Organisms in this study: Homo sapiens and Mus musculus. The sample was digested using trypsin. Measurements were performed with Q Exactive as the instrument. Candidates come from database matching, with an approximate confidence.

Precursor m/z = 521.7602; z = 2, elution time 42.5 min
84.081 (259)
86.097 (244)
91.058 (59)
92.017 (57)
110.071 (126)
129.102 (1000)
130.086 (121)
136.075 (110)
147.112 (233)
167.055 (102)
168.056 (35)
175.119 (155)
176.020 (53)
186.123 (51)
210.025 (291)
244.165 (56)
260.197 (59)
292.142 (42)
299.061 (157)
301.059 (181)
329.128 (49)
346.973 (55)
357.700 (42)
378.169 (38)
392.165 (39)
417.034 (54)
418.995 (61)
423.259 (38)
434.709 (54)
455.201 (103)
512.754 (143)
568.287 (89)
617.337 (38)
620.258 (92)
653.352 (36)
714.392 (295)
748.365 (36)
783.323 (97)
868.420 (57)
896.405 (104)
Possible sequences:
- C[+39.9949]GKPGHYIK, leaning, 70%
Precursor neutral mass: 1041.506 Da
Peak labels:
84.081 K-NH3 immonium
86.097 L/I immonium
110.071 H immonium
129.102 y1-H2O
130.086 y1-NH3
136.075 Y immonium
147.112 y1
260.197 y2
292.142 int PGH
329.128 b3
357.700 y6^2+
392.165 b7^2+
423.259 y3
455.201 int PGHY
512.754 p-H2O^2+
568.287 int PGHYI
617.337 y5
620.258 b6
714.392 y6
783.323 b7
896.405 b8